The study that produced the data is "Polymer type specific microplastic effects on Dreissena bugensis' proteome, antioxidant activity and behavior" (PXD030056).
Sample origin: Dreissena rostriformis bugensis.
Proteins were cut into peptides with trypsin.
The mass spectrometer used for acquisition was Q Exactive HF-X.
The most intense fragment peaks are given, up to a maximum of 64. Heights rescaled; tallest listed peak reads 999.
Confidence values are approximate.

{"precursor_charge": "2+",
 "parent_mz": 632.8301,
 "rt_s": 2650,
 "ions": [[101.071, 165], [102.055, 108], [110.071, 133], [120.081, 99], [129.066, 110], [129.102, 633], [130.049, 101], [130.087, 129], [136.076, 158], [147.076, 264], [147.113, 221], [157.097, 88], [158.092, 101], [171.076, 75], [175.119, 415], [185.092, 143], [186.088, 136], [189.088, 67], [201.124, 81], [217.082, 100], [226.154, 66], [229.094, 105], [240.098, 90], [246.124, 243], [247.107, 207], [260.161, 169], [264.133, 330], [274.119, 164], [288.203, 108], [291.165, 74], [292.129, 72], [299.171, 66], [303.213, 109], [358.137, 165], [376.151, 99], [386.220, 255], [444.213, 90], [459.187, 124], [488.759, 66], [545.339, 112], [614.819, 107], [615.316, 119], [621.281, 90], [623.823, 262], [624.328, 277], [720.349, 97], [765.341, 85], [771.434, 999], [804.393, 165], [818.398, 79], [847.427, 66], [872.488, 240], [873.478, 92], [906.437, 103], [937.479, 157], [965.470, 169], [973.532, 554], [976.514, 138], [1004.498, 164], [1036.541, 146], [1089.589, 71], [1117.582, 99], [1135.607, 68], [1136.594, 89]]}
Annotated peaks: 175.119 is y1 +R | 303.213 is y2 +K | 545.339 is y4 +EL | 771.434 is y6 +PE | 386.220 is y6(2+) | 872.488 is y7 +T | 973.532 is y8 +T | 1136.594 is y9 +Y | 292.129 is b2 +QY | 158.092 is y1-NH3 | 274.119 is b2-H2O | 376.151 is b3-NH3 | 101.071 is a1 | 264.133 is a2 | 623.823 is p-H2O(2+) | 102.055 is Imm-E | 136.076 is Imm-Y | 624.328 is p-H2O(2+) M+1
Candidate: QYTTPEELKR
Reliability: 0.99
Other possibilities: none in contention
Mods: none; Calculated mass: 1263.6459 Da; Precursor error: -0.2 ppm; Share of listed intensity explained: 43%; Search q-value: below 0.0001; Observed mass: 1263.646 Da; Order not shown by the fragments: P5-E6, E7-L8